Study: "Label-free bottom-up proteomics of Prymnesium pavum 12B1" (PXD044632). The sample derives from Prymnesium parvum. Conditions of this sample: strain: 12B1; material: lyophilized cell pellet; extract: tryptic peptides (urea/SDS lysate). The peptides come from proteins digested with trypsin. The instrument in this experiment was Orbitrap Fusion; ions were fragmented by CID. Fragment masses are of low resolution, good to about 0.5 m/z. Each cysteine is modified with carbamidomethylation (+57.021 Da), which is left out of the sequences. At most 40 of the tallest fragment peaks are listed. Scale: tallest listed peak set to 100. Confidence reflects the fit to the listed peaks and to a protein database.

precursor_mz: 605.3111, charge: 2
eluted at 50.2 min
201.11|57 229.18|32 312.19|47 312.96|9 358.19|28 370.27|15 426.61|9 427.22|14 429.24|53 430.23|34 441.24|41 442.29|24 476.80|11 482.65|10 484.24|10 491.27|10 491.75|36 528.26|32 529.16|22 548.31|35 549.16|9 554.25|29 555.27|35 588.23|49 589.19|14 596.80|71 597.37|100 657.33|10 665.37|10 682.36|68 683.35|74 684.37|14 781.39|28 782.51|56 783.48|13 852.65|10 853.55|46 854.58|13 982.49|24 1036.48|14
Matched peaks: a2 = 201.11, b2 = 229.18, y2 = 312.19, b3 = 358.19, y7++ = 427.22, b4 = 429.24, y3 = 441.24, y8++ = 491.75, b5 = 528.26, y4 = 554.25, prec-H2O++ = 596.80, y5-NH3 = 665.37, y5 = 682.36, y6 = 781.39, y7 = 852.65
Proposed peptides:
  DLEAVQLEHR | firm
Elemental formula: C51H84N16O18
Mass error: -6.0 ppm
Intensity explained: 46%
Bond coverage: 7 of 9
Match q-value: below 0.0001
Protein's organism: Prymnesium parvum
Neutral mass: 1208.608 Da
Stretches of unproven order: D1-L2, H9-R10